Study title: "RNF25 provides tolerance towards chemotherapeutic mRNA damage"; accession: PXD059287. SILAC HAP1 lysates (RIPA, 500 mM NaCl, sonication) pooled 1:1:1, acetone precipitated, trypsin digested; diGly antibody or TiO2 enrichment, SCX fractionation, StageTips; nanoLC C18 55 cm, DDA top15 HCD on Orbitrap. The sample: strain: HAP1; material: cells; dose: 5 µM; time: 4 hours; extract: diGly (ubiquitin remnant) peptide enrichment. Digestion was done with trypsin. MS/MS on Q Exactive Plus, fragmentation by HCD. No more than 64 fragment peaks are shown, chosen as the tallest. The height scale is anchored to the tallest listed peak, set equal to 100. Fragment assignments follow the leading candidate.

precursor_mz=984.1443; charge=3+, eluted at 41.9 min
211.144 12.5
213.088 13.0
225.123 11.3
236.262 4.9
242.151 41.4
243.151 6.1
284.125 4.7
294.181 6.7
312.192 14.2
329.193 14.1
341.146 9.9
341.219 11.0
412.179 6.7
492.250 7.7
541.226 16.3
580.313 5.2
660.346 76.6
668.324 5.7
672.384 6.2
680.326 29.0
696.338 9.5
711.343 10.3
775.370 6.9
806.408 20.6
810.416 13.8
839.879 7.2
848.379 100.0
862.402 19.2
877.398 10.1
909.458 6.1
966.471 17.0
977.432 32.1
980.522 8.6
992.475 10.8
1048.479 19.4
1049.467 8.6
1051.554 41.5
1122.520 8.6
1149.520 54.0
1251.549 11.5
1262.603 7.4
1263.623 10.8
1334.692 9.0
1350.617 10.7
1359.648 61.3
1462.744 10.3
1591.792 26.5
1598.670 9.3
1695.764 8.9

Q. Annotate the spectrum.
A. y3 = 329.193; y4 = 492.250; y6 = 660.346; y7 = 775.370; y8 = 862.402; y9 = 977.432; y10 = 1048.479; y11 = 1149.520; y12 = 1262.603; y13 = 1359.648; y13^2 = 680.326; b2 = 242.151; b3 = 341.219; b9 = 980.522; b10 = 1051.554; b12 = 1263.623; b13 = 1334.692; b14^2 = 696.338; b15 = 1462.744; b16 = 1591.792; b2-17 = 225.123; int PI = 211.144; int PD = 213.088; int APD = 284.125; int PIT-18 = 294.181; int PIT = 312.192; int PDAG = 341.146; int PDAGAE = 541.226

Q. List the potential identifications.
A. {"IQVSSEK(+8)EAAPDAGAEPITADSDPAYSSK(+8)": 0.99}

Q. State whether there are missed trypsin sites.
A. Missed cleavages: none.